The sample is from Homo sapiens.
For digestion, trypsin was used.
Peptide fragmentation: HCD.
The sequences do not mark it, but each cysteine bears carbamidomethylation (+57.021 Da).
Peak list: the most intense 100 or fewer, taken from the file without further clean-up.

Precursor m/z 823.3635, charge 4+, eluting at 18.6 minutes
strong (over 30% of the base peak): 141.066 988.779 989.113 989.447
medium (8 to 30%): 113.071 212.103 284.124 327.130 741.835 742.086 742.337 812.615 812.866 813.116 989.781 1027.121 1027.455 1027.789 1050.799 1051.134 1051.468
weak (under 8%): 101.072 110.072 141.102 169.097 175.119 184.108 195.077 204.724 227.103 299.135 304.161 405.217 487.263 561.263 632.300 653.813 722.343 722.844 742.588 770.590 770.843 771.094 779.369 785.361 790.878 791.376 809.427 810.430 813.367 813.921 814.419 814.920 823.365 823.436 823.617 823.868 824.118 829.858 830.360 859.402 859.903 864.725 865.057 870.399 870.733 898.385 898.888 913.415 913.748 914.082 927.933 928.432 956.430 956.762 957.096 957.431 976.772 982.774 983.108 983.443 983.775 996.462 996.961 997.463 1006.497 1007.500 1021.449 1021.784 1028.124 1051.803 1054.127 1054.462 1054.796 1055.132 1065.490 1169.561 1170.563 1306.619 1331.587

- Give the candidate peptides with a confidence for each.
  [+43.0058]-PADPEEQQSHHHHHHHHYGGLFAGAEER
Est. probability: 0.99
Alternatives: none close

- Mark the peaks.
  175.119 y(1)+, 304.161 y(2)+, 561.263 y(5)+, 632.300 y(6)+, 779.369 y(7)+, 1006.497 y(10)+, 1169.561 y(11)+, 1306.619 y(12)+, 653.813 y(12)++, 722.343 y(13)++, 790.878 y(14)++, 859.402 y(15)++, 927.933 y(16)++, 996.462 y(17)++, 870.399 y(22)+++, 913.415 y(23)+++, 956.430 y(24)+++, 988.779 y(25)+++, 741.835 y(25)++++, 1027.121 y(26)+++, 770.590 y(26)++++, 1050.799 y(27)+++, 141.066 b(1)+, 212.103 b(2)+, 327.130 b(3)+, 113.071 a(1)+, 184.108 a(2)+, 299.135 a(3)+, 823.365 p++++, 227.103 int(PE), 284.124 int(ADP), 101.072 imm Q, 110.072 imm H, 722.844 y(13)++ iso1, 742.086 y(25)++++ iso1, 742.337 y(25)++++ iso2, 742.588 y(25)++++ iso3, 770.843 y(26)++++ iso1, 771.094 y(26)++++ iso2, 791.376 y(14)++ iso1, 823.617 p++++ iso1, 823.868 p++++ iso2, 824.118 p++++ iso3, 859.903 y(15)++ iso1, 870.733 y(22)+++ iso1, 913.748 y(23)+++ iso1, 914.082 y(23)+++ iso2, 928.432 y(16)++ iso1, 956.762 y(24)+++ iso1, 957.096 y(24)+++ iso2, 957.431 y(24)+++ iso3, 989.113 y(25)+++ iso1, 989.447 y(25)+++ iso2, 989.781 y(25)+++ iso3, 996.961 y(17)++ iso1, 997.463 y(17)++ iso2, 1007.500 y(10)+ iso1, 1027.455 y(26)+++ iso1, 1027.789 y(26)+++ iso2, 1028.124 y(26)+++ iso3, 1051.134 y(27)+++ iso1, 1051.468 y(27)+++ iso2, 1051.803 y(27)+++ iso3, 1170.563 y(11)+ iso1